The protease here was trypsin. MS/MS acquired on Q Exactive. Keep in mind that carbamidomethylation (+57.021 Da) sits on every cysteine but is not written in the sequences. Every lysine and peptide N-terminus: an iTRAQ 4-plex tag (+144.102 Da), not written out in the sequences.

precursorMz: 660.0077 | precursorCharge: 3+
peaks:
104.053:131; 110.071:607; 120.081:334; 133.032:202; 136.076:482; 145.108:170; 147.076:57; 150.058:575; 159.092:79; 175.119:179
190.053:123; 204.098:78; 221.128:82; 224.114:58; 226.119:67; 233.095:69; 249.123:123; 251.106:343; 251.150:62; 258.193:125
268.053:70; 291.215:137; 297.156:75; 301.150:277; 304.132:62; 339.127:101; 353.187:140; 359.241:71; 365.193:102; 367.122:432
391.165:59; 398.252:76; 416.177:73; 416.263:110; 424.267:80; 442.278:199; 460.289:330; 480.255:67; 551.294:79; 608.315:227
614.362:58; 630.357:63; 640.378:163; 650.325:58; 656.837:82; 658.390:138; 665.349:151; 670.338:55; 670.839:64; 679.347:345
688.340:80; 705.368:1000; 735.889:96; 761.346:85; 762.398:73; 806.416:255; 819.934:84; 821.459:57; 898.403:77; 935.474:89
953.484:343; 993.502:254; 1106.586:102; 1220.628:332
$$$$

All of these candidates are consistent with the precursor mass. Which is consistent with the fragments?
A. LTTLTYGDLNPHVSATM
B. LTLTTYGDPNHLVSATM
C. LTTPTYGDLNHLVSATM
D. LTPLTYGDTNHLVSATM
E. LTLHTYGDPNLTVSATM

Option C. Totals of matched b and y ions: 6 for A, 8 for B, 12 for C, 8 for D and 5 for E.

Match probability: 99%
Identified fragments:
* 104.05 = immonium M
* 110.07 = immonium H
* 136.08 = immonium Y
* 145.11 = intact tag
* 150.06 = y1
* 233.10 = y2-H2O
* 251.11 = y2
* 251.15 = HL internal
* 258.19 = b1
* 304.13 = y3-H2O
* 359.24 = b2
* 365.19 = LNH internal
* 391.17 = y4-H2O
* 442.28 = b3-H2O
* 460.29 = b3
* 640.38 = b5-H2O
* 658.39 = b5
* 670.34 = b11-H2O++
* 670.84 = b11-NH3++
* 679.35 = b11++
* 735.89 = b12++
* 819.93 = b14-H2O++
* 821.46 = b6
* 993.50 = b8
* 1106.59 = b9
* 1220.63 = b10